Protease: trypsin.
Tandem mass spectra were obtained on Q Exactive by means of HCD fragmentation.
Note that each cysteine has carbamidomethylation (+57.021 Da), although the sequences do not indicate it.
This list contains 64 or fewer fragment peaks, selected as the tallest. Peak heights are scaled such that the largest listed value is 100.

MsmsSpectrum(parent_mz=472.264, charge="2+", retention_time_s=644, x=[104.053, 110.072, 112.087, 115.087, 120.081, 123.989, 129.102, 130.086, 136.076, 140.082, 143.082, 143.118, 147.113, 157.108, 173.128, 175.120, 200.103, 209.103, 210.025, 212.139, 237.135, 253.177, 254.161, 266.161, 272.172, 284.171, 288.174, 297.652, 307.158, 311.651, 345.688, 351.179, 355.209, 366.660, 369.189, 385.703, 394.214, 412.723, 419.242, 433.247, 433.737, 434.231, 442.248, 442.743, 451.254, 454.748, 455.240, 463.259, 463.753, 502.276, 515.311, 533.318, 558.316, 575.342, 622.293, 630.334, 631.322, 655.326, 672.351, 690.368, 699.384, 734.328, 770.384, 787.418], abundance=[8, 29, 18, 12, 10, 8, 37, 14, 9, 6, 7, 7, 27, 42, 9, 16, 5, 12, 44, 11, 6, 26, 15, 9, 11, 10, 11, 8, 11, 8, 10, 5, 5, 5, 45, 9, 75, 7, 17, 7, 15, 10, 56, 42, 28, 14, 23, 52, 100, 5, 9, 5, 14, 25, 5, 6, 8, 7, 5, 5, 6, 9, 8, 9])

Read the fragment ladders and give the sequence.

The precursor appears at m/z 472.264 with charge 2+; its neutral mass is 942.513 Da.

The y ladder begins at 19.018 (water plus a proton) and is read from the C-terminus:
y1 175.120: +156.102 = R
y2 272.172: +97.052 = P
y4 575.342: +303.170 = perhaps F + R (order unknown)
y5 690.368: +115.026 = D
y6 787.418: +97.050 = P
Between the last y ion and the whole peptide (MH+): 156.10 = R

b ions: N-terminus first, starting mass one proton (1.007):
b2 254.161: +253.154 = perhaps P + R (order unknown)
b3 369.189: +115.028 = D
b5 672.351: +303.162 = perhaps F + R (order unknown)
The last b ion falls 253.16 short of MH+ minus water, which corresponds to perhaps P + R (order unknown)

Combined: RPD[gap 303.162]PR. These steps give only the mass of each gap.

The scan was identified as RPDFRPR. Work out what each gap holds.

Gap 303.162 -> FR (303.170)
Its calculated mass is 942.515 Da, and the precursor gives 942.513.

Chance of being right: 95%
Explained peaks:
175.120  y1 +R
272.172  y2 +P
575.342  y4 +FR
288.174  y4 2+
690.368  y5 +D
345.688  y5 2+
787.418  y6 +P
394.214  y6 2+
254.161  b2 +RP
369.189  b3 +D
672.351  b5 +FR
157.108  y1-H2O
558.316  y4-NH3
770.384  y6-NH3
385.703  y6-NH3 2+
237.135  b2-NH3
351.179  b3-H2O
655.326  b5-NH3
463.259  precursor-H2O 2+
463.753  precursor-NH3 2+
112.087  imm(R-NH3)
120.081  imm(F)